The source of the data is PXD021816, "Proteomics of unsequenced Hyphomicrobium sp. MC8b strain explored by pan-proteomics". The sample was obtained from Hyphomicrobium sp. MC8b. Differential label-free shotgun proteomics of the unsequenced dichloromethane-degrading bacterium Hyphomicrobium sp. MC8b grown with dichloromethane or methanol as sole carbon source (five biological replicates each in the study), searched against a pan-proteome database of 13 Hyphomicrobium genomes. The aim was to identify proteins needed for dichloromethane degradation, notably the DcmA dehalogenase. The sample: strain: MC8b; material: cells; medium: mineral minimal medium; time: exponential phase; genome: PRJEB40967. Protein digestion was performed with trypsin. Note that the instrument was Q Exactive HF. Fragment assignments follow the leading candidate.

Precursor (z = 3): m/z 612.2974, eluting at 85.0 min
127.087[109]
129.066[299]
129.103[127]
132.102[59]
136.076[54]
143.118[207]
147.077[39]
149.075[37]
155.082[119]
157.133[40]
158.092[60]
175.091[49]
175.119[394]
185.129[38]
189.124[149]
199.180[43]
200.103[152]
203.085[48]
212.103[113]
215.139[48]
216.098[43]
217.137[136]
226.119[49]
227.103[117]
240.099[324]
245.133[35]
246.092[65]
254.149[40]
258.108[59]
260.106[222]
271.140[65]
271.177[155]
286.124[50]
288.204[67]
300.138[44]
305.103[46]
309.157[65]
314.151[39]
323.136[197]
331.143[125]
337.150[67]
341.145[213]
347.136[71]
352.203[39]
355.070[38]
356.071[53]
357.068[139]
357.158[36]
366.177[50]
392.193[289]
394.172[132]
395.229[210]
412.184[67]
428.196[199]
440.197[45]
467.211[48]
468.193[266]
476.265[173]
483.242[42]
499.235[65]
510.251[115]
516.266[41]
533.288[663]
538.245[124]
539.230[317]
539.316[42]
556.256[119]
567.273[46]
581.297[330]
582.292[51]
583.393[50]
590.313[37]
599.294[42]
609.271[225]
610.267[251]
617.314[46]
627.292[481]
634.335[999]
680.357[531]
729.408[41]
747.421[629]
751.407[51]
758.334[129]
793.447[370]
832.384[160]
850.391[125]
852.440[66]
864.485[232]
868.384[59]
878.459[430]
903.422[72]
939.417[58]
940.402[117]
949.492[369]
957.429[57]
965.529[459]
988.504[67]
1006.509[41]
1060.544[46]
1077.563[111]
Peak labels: y1 (175.119); y2 (288.204); y4 (476.265); y5 (533.288); y6 (634.335); y7 (747.421); y8 (878.459); y9 (949.492); y10 (1077.563); b2 (200.103); b6 (556.256); b7 (627.292); b8 (758.334); b10 (957.429); y1-17 (158.092); y2-17 (271.177); y6-17 (617.314); y6-17^2 (309.157); y7-18 (729.408); b3-17 (240.099); b4-17 (337.150); b5-18 (467.211); b5-17 (468.193); b6-18 (538.245); b6-17 (539.230); b7-17 (610.267); b9-18 (868.384); b10-18 (939.417); b10-17 (940.402); a7 (599.294); internal GP-28 (127.087); internal AG (129.066); internal GP (155.082); internal MA-28 (175.091); internal MA (203.085); internal LT (215.139); internal TGG (216.098); internal ML-28 (217.137); internal AGP (226.119); internal ML (245.133); internal GGM (246.092); internal MQ (260.106); internal GPM (286.124); internal PMA (300.138); internal AMQ (331.143); internal TGGM (347.136); internal AGPM (357.158)
First choice: QAGPMAAMQAMLTGGMIR
Confidence in the match: 99%
Modified residues: none
Elemental formula: C75H131N23O22S4
Calculated monoisotopic mass: 1833.8722 Da
Matched intensity: 57%
Bond coverage: 12 of 17
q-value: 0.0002
From protein: enoyl-CoA hydratase (HYPDE_31648, N0B3E1)
Neutral mass: 1833.870 Da